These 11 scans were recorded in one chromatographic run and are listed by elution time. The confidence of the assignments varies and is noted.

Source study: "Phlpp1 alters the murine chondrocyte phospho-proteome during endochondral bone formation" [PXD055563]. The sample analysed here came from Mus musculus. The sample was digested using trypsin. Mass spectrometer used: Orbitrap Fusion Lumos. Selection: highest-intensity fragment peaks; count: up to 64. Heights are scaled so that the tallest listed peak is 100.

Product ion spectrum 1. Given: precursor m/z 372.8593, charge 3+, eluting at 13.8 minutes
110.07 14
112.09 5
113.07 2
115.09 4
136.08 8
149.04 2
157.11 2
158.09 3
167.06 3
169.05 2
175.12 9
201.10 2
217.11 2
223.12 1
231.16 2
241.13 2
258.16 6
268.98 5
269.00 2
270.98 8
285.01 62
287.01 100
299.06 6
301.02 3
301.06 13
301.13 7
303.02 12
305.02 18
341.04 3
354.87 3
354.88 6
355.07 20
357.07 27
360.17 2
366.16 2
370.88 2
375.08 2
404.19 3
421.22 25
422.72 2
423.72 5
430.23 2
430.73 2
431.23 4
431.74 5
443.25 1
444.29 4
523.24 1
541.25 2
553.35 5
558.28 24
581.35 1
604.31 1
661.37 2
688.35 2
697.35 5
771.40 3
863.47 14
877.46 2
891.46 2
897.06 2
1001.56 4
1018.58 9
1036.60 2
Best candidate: not identified

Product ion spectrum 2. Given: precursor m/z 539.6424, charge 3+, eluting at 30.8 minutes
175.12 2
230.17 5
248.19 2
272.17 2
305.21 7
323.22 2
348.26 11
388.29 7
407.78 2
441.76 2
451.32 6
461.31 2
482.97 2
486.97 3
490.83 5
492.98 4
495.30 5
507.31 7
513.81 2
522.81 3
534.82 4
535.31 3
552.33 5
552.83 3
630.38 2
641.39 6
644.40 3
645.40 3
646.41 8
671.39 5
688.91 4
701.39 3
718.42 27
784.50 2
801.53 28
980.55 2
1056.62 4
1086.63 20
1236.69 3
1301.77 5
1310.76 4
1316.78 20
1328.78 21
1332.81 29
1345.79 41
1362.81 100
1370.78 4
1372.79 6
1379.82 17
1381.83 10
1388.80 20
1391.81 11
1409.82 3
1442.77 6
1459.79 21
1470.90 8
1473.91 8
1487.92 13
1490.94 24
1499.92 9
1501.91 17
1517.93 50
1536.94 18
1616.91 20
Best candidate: (tmtpro)-RTSS(ph)PPRK(tmtpro)
Estimated probability: 20%
Lower-ranked matches: (tmtpro)-RT(ph)SSPPRK(tmtpro) 20%; (tmtpro)-RTS(ph)SPPRK(tmtpro) 15%; none of these 45%
Peak assignments, taking the likeliest candidate:
* 801.53 = y4
* 718.42 = b4-H3PO4
* 1616.91 = precursor
* 305.21 = intact tag
* 451.32 = y1
* 534.82 = b7-H3PO4++
* 784.50 = y4-NH3
* 461.31 = b1

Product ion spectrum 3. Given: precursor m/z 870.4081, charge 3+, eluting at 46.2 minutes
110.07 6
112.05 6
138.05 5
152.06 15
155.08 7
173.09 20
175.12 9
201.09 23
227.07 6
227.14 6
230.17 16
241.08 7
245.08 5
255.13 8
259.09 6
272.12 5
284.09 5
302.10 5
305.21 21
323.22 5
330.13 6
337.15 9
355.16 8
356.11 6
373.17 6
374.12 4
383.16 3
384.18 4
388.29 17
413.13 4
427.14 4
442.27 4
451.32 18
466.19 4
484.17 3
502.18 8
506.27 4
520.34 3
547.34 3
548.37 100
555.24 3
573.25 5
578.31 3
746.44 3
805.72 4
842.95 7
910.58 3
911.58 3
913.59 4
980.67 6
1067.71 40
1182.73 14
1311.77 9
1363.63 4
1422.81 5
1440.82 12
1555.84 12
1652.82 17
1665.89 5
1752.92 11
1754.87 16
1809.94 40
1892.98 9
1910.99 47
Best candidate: none found

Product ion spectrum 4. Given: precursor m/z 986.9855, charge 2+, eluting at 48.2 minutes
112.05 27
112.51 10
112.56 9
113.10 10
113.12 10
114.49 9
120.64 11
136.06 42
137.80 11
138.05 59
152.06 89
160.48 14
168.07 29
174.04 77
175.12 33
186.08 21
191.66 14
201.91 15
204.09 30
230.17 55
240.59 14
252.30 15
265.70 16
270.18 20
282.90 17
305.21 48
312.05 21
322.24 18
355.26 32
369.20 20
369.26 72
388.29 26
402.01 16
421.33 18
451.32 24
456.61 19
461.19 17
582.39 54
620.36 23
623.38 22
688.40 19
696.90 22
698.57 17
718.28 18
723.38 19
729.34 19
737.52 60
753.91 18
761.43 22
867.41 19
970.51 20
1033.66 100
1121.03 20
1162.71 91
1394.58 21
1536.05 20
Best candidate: unidentified

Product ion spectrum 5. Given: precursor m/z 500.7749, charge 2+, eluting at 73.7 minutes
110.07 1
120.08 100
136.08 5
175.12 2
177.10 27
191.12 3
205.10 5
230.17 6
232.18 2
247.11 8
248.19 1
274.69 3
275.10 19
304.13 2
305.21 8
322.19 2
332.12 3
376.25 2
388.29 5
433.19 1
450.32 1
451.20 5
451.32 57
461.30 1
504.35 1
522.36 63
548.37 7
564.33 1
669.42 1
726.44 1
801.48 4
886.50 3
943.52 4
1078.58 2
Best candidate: no confident match

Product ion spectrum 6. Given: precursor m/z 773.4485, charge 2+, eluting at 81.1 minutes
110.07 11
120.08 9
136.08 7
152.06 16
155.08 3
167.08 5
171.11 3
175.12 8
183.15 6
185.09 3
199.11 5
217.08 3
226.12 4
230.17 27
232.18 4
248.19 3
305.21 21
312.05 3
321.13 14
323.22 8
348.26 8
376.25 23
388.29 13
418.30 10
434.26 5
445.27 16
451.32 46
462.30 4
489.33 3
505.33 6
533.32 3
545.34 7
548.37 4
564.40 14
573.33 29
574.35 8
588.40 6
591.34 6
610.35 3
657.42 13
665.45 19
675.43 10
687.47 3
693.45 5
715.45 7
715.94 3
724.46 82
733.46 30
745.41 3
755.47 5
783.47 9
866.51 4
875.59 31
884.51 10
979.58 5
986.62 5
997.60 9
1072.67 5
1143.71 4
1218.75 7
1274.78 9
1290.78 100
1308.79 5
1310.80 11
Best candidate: (tmtpro)-AS(ph)QPLTLK(tmtpro)
Estimated probability: 65%
Lower-ranked matches: none of these 35%
Peak assignments:
* 724.46 = precursor-H3PO4++
* 451.32 = y1
* 875.59 = y5
* 573.33 = b3-H3PO4
* 376.25 = b1
* 305.21 = intact tag
* 665.45 = y3
* 445.27 = b2-H3PO4
* 564.40 = y2
* 884.51 = b6-H3PO4
* 997.60 = b7-H3PO4
* 783.47 = b5-H3PO4
* 348.26 = a1
* 986.62 = y6-NH3
* 1072.67 = y7-H3PO4

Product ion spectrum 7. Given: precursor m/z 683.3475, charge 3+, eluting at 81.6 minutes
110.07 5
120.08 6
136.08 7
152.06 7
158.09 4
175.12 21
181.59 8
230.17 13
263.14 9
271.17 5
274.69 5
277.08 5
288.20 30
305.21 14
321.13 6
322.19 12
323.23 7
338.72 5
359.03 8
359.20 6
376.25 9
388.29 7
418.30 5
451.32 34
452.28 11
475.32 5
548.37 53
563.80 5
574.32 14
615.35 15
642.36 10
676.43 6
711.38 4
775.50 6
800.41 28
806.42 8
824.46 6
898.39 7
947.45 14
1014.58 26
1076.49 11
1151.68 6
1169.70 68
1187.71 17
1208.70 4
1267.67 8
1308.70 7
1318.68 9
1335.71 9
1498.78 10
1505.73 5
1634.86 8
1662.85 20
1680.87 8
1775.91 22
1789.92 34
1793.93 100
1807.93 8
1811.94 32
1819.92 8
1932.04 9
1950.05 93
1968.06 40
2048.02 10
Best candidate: no peptide assigned

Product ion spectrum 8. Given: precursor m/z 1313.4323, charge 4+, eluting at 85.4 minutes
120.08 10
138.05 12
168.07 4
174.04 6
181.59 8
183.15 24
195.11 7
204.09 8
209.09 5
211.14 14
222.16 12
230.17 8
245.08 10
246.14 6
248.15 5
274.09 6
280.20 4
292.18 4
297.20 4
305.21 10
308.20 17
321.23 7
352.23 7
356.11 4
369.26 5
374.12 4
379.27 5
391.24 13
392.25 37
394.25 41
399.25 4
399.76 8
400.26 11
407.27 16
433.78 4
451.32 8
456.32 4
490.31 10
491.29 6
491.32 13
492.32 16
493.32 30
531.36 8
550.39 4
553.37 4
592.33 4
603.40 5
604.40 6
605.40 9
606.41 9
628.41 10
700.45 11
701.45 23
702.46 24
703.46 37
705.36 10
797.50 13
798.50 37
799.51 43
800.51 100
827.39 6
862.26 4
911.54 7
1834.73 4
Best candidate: no peptide assigned

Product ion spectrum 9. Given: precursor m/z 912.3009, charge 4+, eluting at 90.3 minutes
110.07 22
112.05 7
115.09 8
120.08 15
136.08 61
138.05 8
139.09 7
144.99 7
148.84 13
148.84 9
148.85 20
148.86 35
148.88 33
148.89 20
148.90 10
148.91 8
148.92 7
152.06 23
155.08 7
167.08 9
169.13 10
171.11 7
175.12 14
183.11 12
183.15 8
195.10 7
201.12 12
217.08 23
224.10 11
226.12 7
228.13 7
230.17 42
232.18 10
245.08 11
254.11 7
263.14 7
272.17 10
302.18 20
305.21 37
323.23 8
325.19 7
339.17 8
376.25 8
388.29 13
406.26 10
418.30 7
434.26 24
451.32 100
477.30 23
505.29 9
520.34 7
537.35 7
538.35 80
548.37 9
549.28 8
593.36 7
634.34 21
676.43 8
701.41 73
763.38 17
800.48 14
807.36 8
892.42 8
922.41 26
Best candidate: unknown

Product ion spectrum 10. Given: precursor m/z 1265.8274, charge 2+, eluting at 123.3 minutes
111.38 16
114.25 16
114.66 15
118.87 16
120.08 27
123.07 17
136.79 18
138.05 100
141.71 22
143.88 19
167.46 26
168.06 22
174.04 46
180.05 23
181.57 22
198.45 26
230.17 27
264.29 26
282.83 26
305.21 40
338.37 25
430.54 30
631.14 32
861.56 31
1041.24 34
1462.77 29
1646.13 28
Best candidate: no reliable match

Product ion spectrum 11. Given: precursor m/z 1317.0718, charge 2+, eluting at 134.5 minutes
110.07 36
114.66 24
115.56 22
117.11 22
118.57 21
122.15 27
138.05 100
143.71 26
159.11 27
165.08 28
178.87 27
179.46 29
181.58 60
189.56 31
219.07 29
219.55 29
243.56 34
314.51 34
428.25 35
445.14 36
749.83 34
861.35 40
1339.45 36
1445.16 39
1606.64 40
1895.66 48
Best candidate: (tmtpro)-MS(ph)EEM(ox)RQLEM(ox)EFEERSR
Estimated probability: 20%
Lower-ranked matches: (tmtpro)-MSEEM(ox)RQLEM(ox)EFEERS(ph)R 15%; (tmtpro)-M(ox)S(ph)EEMRQLEM(ox)EFEERSR 15%; (tmtpro)-M(ox)S(ph)EEM(ox)RQLEMEFEERSR 10%; none of these 40%
Peak assignments, taking the likeliest candidate:
* 861.35 = b4